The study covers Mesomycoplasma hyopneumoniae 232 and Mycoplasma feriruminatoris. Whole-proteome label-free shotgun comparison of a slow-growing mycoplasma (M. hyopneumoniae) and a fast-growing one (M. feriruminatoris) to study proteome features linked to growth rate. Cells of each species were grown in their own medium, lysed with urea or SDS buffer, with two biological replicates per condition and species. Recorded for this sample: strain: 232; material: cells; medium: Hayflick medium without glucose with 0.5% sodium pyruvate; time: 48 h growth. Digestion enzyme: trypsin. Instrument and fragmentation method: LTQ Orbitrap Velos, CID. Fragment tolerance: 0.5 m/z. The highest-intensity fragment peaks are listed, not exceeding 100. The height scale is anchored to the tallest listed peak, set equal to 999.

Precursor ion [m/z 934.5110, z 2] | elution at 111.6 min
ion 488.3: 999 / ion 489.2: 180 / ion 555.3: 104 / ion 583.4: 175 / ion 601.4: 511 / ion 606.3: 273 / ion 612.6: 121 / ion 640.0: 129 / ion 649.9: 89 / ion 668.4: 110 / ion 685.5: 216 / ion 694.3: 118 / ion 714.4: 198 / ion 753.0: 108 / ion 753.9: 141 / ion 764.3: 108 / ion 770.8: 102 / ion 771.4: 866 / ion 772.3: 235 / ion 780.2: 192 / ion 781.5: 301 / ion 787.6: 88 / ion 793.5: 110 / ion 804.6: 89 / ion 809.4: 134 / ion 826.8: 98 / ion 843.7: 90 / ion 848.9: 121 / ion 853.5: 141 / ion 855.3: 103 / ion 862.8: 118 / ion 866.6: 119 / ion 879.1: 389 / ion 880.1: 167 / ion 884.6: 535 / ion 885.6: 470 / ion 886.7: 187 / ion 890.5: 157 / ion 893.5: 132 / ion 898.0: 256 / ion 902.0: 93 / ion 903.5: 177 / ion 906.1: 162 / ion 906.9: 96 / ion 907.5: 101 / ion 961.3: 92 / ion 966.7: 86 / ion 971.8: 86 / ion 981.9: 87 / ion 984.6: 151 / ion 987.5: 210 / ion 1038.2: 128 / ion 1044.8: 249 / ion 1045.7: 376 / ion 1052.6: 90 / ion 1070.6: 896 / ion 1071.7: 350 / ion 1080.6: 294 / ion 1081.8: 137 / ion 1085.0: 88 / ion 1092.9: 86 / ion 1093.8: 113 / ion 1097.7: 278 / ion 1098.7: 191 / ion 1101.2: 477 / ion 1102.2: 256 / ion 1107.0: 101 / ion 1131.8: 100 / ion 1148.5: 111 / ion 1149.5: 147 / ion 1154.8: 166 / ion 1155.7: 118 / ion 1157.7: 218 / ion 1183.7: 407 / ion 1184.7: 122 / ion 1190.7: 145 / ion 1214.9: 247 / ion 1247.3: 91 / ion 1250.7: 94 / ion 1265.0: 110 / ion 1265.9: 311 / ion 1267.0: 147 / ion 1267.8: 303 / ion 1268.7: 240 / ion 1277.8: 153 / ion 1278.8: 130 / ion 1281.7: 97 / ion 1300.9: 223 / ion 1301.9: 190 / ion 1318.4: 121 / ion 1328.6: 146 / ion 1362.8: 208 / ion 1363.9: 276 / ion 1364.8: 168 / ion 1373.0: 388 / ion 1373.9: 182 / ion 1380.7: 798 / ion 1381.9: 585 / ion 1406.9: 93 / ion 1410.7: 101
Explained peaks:
y4 488.3
y4 iso1 489.2
b5-NH3 555.3
y5-H2O or y10-H2O 2+ 583.4
y5 601.4
b6-NH3 668.4
b6 685.5
y6 714.4
y7 771.4
y7 iso1 772.3
b7-NH3 781.5
y8-H2O 866.6
y8 884.6
b8 984.6
y9-H2O 1052.6
y9 1070.6
y9 iso1 1071.7
b9-NH3 1080.6
b9 1097.7
b9 iso1 1098.7
y10 1183.7
y10 iso1 1184.7
b11-NH3 1250.7
b11 1267.8
b11 iso1 1268.7
b12-H2O 1362.8
b12 1380.7
b12 iso1 1381.9
Proposed peptide: SQIENLLWLGIIPDEK
Estimated probability: 0.99
Calculated monoisotopic mass: 1867.0091 Da; Explained intensity: 45%; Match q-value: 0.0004; Taxon: Mesomycoplasma hyopneumoniae; Residues the ladder does not order: S1-L6, P13-K16